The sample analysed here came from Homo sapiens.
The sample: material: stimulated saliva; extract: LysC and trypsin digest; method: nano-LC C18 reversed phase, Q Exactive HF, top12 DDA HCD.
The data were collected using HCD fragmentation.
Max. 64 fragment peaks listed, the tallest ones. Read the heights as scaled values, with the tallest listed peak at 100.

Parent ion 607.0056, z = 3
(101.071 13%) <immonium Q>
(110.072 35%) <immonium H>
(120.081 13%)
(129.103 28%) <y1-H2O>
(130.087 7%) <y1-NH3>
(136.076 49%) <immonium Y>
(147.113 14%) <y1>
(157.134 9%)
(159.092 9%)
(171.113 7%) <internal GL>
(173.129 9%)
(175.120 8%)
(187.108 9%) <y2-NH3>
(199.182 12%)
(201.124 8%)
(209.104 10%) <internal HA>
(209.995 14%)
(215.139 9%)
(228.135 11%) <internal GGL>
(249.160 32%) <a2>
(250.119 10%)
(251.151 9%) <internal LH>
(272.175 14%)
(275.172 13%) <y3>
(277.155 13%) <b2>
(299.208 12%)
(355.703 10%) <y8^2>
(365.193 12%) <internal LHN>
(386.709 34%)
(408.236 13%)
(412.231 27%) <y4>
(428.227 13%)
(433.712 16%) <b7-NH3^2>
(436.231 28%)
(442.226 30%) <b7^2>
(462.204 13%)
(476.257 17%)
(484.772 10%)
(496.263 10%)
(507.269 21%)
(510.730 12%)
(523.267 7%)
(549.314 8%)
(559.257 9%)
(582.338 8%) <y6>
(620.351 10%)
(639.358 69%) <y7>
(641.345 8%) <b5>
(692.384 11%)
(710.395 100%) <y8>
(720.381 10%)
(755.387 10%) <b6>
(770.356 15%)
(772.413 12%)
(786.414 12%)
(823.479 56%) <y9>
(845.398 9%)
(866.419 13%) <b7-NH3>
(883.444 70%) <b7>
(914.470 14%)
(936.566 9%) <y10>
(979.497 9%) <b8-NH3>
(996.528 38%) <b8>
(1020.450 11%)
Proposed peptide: LYLHNNQLLAGGLHAGK [99%]
Theoretical neutral mass: 1817.9901 Da
Precursor error: +2.7 ppm
Bonds covered: 11 of 16
Order not fixed by the main ion series: L1-Y2, L3-N5, G12-L13, A15-G16